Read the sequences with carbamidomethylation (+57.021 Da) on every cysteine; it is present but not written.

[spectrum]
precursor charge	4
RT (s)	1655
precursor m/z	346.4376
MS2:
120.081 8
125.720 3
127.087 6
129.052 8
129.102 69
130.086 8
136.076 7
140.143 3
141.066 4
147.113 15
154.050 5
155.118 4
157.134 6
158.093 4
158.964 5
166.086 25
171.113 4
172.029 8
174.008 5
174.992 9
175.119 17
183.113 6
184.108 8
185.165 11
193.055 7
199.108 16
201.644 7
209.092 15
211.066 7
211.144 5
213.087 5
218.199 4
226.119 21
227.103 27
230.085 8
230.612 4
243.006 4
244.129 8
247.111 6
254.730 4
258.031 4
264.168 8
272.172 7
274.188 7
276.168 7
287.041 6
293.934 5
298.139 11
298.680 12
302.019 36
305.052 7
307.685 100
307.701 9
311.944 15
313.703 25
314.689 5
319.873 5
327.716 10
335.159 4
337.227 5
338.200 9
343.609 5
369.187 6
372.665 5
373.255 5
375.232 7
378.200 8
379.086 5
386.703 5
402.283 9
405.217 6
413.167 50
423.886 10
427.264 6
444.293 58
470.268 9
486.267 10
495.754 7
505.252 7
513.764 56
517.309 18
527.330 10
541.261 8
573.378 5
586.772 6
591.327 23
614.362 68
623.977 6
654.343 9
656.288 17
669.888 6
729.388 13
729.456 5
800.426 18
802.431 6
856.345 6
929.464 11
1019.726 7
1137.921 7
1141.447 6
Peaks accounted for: 147.113 [y1], 402.283 [y3], 201.644 [y3^2], 517.309 [y4], 614.362 [y5], 307.685 [y5^2], 729.388 [y6], 800.426 [y7], 929.464 [y8], 513.764 [y9^2], 423.886 [y11^3], 654.343 [b6], 129.102 [y1-H2O], 130.086 [y1-NH3], 298.680 [y5-H2O^2], 505.252 [y9-NH3^2], 298.139 [internal-PEA], 369.187 [internal-PDR], 413.167 [internal-PEAD]
Candidate: IDKPEADPDRVK (very high, 99%)
Mods: none
Chemical formula: C59H99N17O21
Error: +0.8 ppm
Backbone bonds with an ion: 9 of 11
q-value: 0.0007

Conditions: The peptides come from proteins digested with trypsin. Instrument of acquisition: Q Exactive HF.